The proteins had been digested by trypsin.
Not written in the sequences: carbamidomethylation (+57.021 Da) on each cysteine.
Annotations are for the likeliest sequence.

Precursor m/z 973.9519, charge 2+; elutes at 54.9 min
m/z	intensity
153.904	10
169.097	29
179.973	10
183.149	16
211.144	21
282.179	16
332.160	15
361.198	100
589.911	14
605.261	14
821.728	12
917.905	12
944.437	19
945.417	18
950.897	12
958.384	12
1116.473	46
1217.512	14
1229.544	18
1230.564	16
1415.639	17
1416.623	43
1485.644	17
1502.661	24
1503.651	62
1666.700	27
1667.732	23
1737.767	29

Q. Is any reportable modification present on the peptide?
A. Modifications to report: none.

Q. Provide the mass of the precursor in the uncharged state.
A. 1945.889 Da. Working: subtract the proton mass 1.00728 from the m/z, then multiply by 2.

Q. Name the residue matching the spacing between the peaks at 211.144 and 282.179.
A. A residue mass of 71.037, that of alanine (A), matches the observed gap of 71.035.

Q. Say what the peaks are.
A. 361.198 y2 +WR; 944.437 y7; 1116.473 y9 +GD; 1229.544 y10 +I; 1415.639 y12 +GE; 1502.661 y13 +S; 211.144 b2 +LP; 282.179 b3 +A; 1485.644 y13-NH3; 183.149 a2; 169.097 internal PA; 332.160 internal PAY

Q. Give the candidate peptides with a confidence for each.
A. {"LPAYSGEIGDFFSSDWR": "99%"}

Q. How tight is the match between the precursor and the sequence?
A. The theoretical m/z is 973.9496, which gives an error of +2.4 ppm.

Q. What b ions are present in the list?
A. b2 and b3.

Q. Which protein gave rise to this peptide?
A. Ribonucleases P/MRP protein subunit POP1 (POP1, P41812), residues 646 to 662.

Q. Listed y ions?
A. y2, y7, y9, y10, y12 and y13.